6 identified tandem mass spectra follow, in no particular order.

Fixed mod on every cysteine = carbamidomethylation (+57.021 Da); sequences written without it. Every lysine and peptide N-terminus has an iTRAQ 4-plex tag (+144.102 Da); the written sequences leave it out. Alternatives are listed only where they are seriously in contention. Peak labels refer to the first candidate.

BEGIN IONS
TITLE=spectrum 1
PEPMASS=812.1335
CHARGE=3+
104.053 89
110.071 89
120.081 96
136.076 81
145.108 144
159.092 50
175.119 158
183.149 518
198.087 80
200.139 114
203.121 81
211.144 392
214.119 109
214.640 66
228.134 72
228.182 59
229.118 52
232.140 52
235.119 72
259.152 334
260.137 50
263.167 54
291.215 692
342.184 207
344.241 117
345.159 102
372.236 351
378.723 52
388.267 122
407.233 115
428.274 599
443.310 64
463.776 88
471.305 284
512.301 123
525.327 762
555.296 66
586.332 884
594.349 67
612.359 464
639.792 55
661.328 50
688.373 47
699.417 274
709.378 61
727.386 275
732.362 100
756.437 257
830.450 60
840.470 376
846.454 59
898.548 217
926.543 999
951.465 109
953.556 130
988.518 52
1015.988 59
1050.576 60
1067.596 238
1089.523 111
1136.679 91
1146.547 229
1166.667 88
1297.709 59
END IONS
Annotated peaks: [(104.053, "M immonium"), (110.071, "H immonium"), (145.108, "whole tag"), (183.149, "LP-CO internal"), (200.139, "NI-CO internal"), (211.144, "LP internal"), (214.119, "VN internal"), (214.640, "y2 2+"), (228.134, "NI internal"), (229.118, "DL internal"), (235.119, "PH internal"), (259.152, "b1"), (263.167, "y3 2+"), (291.215, "y1"), (342.184, "PIM internal"), (344.241, "a2"), (345.159, "MVN internal"), (372.236, "b2"), (428.274, "y2"), (443.310, "a3"), (471.305, "b3"), (525.327, "y3"), (555.296, "PIMVN internal"), (586.332, "b4"), (594.349, "y4-H2O"), (612.359, "y4"), (699.417, "b5"), (709.378, "y5-H2O"), (727.386, "y5"), (756.437, "b6"), (840.470, "y6"), (898.548, "a8"), (926.543, "b8"), (953.556, "y7"), (1050.576, "y8-NH3"), (1067.596, "y8"), (1136.679, "b10"), (1166.667, "y9"), (1297.709, "y10")]
Leading candidate: NIVDLGGLPIMVNILDSPHK picked at isotope +1
Estimated confidence: confident
Alternatives: none

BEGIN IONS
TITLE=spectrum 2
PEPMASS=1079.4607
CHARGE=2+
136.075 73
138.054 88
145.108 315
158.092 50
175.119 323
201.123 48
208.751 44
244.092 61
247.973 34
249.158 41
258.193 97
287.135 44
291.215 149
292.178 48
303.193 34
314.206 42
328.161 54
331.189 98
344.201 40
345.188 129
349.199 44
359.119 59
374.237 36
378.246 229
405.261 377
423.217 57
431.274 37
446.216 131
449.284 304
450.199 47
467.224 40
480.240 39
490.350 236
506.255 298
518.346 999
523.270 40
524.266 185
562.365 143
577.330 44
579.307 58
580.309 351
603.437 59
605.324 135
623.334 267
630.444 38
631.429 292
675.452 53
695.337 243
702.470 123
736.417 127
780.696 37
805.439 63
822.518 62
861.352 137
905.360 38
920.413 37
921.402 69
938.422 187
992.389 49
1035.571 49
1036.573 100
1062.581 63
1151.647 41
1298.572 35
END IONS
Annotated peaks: [(136.075, "Y immonium"), (145.108, "whole tag"), (158.092, "y1-NH3"), (175.119, "y1"), (287.135, "y2-NH3"), (303.193, "a1"), (331.189, "b1"), (359.119, "NED internal"), (446.216, "b2"), (450.199, "y3-NH3"), (467.224, "y3"), (580.309, "y4"), (695.337, "y5"), (861.352, "b6"), (905.360, "y15-H2O 2+"), (920.413, "y7-H2O"), (921.402, "y7-NH3"), (938.422, "y7"), (992.389, "b7")]
Leading candidate: WN(deam)GNEDMIDQDDLYER
Estimated confidence: confident
Alternatives: none

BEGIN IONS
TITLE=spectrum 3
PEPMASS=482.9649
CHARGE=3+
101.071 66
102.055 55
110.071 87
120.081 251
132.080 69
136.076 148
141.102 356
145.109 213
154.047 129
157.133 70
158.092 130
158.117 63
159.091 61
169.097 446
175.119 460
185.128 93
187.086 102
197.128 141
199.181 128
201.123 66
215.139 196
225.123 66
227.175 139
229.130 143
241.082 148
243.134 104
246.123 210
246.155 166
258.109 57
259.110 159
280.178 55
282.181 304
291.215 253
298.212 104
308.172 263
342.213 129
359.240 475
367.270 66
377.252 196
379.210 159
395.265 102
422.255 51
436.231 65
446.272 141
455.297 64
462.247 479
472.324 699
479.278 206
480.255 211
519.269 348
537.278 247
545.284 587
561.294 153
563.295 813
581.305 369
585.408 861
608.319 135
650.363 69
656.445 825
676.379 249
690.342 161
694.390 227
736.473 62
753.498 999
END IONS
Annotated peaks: [(136.076, "Y immonium"), (141.102, "PA-CO internal"), (145.109, "whole tag"), (157.133, "AL-CO internal"), (158.092, "y1-NH3"), (169.097, "PA internal"), (175.119, "y1"), (185.128, "AL internal"), (197.128, "TL-H2O internal"), (199.181, "LL-CO internal"), (215.139, "TL internal"), (227.175, "LL internal"), (229.130, "y2-NH3"), (246.155, "y2"), (280.178, "a1"), (282.181, "LPA internal"), (298.212, "ALL internal"), (308.172, "b1"), (342.213, "y3-NH3"), (359.240, "y3"), (377.252, "y7 2+"), (379.210, "b2"), (395.265, "LPAL internal"), (455.297, "y4-NH3"), (462.247, "b3-H2O"), (472.324, "y4"), (480.255, "b3"), (563.295, "b4-H2O"), (581.305, "b4"), (585.408, "y5"), (656.445, "y6"), (676.379, "b5-H2O"), (694.390, "b5"), (736.473, "y7-NH3"), (753.498, "y7")]
Leading candidate: YATTLPALLLAR
Estimated confidence: confident
Alternatives: none

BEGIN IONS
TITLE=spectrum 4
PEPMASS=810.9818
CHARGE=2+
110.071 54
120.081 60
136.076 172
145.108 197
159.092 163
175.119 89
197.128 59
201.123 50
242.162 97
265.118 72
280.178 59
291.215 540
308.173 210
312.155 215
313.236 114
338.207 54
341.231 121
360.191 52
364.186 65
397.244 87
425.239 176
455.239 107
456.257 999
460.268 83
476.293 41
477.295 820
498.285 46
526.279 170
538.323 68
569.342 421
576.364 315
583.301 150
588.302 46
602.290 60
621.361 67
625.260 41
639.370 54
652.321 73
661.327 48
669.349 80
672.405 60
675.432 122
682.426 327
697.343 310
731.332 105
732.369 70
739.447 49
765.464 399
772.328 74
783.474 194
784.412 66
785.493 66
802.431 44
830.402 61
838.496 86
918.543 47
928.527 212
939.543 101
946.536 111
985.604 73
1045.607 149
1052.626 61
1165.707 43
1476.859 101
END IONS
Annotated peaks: [(136.076, "Y immonium"), (145.108, "whole tag"), (159.092, "W immonium"), (242.162, "b1"), (265.118, "TY internal"), (291.215, "y1"), (313.236, "a2"), (341.231, "b2"), (364.186, "TYV internal"), (456.257, "b3"), (460.268, "y2-NH3"), (477.295, "y2"), (569.342, "b4"), (576.364, "y3"), (675.432, "y4"), (682.426, "b5"), (765.464, "b6-H2O"), (783.474, "b6"), (838.496, "y5"), (918.543, "a7"), (928.527, "b7-H2O"), (939.543, "y6"), (946.536, "b7"), (1045.607, "b8"), (1052.626, "y7"), (1165.707, "y8")]
Leading candidate: PVDILTYVVWK
Estimated confidence: confident
Alternatives: none

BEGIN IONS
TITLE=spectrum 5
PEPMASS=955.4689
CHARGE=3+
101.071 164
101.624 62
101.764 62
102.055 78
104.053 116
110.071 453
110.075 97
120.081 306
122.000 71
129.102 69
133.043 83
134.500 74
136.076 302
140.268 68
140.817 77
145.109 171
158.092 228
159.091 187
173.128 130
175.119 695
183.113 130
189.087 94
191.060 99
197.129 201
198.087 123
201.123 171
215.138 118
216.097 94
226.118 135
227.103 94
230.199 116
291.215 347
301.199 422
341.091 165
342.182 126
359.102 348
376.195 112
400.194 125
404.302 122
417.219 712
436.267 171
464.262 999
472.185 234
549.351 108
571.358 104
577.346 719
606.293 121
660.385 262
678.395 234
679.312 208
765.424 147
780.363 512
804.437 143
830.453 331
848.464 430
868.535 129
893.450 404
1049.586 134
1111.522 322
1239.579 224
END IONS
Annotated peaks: [(101.071, "Q immonium"), (102.055, "E immonium"), (104.053, "M immonium"), (120.081, "F immonium"), (136.076, "Y immonium"), (145.109, "whole tag"), (158.092, "y1-NH3"), (173.128, "LS-CO internal"), (175.119, "y1"), (183.113, "LS-H2O internal"), (189.087, "TS internal"), (197.129, "IT-H2O internal"), (198.087, "QS-H2O internal"), (201.123, "LS internal"), (215.138, "IT internal"), (216.097, "QS internal"), (301.199, "b2"), (400.194, "y4-NH3"), (417.219, "y4"), (436.267, "a3"), (464.262, "b3"), (549.351, "a4"), (577.346, "b4"), (660.385, "b5-H2O"), (678.395, "b5"), (679.312, "y6"), (765.424, "b6"), (780.363, "y7"), (848.464, "b7-H2O"), (893.450, "y8"), (1111.522, "y10"), (1239.579, "y11")]
Leading candidate: GVYITSTLSEDNSIQSMITFDQGGR picked at isotope +1
Estimated confidence: confident
Alternatives: none

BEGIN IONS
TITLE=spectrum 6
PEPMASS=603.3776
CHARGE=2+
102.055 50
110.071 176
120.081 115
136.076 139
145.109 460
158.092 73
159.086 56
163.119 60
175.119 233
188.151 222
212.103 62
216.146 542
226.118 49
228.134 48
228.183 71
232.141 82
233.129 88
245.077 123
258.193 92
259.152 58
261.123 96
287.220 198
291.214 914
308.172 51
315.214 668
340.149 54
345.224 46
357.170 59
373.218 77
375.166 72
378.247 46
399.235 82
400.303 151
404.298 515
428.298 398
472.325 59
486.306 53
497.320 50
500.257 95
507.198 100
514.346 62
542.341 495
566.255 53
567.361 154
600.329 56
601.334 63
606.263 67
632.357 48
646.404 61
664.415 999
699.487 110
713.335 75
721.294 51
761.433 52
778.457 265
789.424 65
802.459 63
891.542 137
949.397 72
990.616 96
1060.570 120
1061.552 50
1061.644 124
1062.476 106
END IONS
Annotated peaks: [(136.076, "Y immonium"), (145.109, "whole tag"), (188.151, "a1"), (212.103, "NP internal"), (216.146, "b1"), (228.134, "LN internal"), (233.129, "PY-CO internal"), (261.123, "PY internal"), (287.220, "a2"), (291.214, "y1"), (315.214, "b2"), (375.166, "NPY internal"), (400.303, "a3"), (404.298, "y2"), (428.298, "b3"), (514.346, "a4"), (542.341, "b4"), (567.361, "y3"), (646.404, "y4-H2O"), (664.415, "y4"), (761.433, "y5-NH3"), (778.457, "y5"), (802.459, "b6"), (891.542, "y6"), (990.616, "y7")]
Leading candidate: AVLNPYIK
Estimated confidence: confident
Alternatives: none

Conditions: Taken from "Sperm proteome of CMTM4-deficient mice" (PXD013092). Source species: Mus musculus. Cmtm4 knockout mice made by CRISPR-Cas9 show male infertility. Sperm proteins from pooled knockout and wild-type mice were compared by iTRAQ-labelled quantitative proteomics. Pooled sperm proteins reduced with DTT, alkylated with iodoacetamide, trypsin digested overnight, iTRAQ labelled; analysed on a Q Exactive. Conditions of this sample: material: sperm; itraq mix: Cmtm4 knockout and wild type. Proteolysis was carried out with trypsin. Source instrument: Q Exactive.